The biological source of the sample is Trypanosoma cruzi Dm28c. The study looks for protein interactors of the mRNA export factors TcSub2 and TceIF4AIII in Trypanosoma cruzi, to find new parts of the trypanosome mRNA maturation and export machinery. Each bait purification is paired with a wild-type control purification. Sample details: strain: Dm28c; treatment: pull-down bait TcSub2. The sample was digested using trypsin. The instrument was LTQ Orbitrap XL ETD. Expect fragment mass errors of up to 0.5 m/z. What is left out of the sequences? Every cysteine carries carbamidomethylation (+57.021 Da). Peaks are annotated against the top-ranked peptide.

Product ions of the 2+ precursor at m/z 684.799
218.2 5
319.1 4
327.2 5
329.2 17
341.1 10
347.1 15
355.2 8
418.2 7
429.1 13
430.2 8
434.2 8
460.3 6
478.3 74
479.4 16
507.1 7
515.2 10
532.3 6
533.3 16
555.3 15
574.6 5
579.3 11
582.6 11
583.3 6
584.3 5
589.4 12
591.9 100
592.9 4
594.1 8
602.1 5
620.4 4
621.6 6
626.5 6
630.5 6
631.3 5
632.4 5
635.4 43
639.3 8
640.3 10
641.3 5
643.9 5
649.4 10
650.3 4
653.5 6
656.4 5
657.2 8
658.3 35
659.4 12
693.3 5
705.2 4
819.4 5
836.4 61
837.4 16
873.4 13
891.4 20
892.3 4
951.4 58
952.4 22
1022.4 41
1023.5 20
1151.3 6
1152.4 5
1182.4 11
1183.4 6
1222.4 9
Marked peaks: 218.2 [y_2], 319.1 [a_3], 329.2 [b_3-H2O], 347.1 [b_3], 418.2 [b_4], 460.3 [y_4-H2O], 478.3 [y_4], 479.4 [y_4 isotope], 515.2 [b_5-H2O], 533.3 [b_5], 579.3 [y_5], 591.9 [y_10++], 635.4 [y_11++], 693.3 [b_6], 819.4 [y_7-NH3], 836.4 [y_7], 837.4 [y_7 isotope], 873.4 [b_8-H2O], 891.4 [b_8], 892.3 [b_8 isotope], 951.4 [y_8], 952.4 [y_8 isotope], 1022.4 [y_9], 1023.5 [y_9 isotope], 1151.3 [b_10], 1152.4 [b_10 isotope], 1182.4 [y_10], 1183.4 [y_10 isotope], 1222.4 [b_11]
Best candidate: VSCADCPTPYAK
Certainty: high, 99%
PTMs: only the fixed ones
Intensity explained: 69%
Cleavages seen: 10 of 11
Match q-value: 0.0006
Protein match: Pyruvate dehydrogenase E1 component subunit beta (TCDM_03948, V5DIT8)
Residues: 314-325
Residues the ladder does not order: P9-Y10